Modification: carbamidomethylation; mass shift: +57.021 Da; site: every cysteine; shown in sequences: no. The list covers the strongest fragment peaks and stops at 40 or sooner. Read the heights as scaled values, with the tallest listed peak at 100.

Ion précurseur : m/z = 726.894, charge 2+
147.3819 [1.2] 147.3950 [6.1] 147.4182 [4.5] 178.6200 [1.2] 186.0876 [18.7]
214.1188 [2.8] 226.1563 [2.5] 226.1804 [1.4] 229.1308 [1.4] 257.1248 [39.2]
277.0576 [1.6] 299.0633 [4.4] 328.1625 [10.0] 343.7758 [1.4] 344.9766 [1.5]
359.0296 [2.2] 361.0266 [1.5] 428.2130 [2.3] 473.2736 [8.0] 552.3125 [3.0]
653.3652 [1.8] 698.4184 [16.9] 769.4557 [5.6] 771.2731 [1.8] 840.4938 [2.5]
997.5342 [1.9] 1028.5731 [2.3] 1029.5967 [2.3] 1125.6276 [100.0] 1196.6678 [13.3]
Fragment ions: 186.0876 b2 | 214.1188 internal AAA | 226.1563 internal PK | 229.1308 a3 | 257.1248 b3 | 328.1625 b4 | 428.2130 internal PSTAA | 473.2736 y5 | 552.3125 internal PKPASA | 698.4184 y7 | 769.4557 y8 | 840.4938 y9 | 1028.5731 y11 | 1125.6276 y12 | 1196.6678 y13
Best candidate: [Carbamyl]-AAAAPSTAAPKPASAK (fairly high, 85%); alternatively anything else (very low, 15%)
Theoretical neutral mass: 1451.7732 Da; Share of listed intensity explained: 87%; Cleavages seen: 8 of 15; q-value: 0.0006; Protein match: 60S ribosomal protein L23a (LOC113507000, A0A7E5WZK0); Location: 34-49; Organism: Trichoplusia ni; Order not shown by the fragments: A1-A2, S6-T7, P10-K11, P12-K16

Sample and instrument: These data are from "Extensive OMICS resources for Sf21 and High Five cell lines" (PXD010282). Organisms in this study: Spodoptera frugiperda and Trichoplusia ni. Conditions of this sample: strain: High Five; material: cells; extract: tryptic peptides, high pH reversed-phase prefractionated; method: MaxQuant Andromeda peak list, HCD FTMS. The digestion used trypsin. Fragment peaks have been charge-reduced to 1+ wherever their charge could be determined.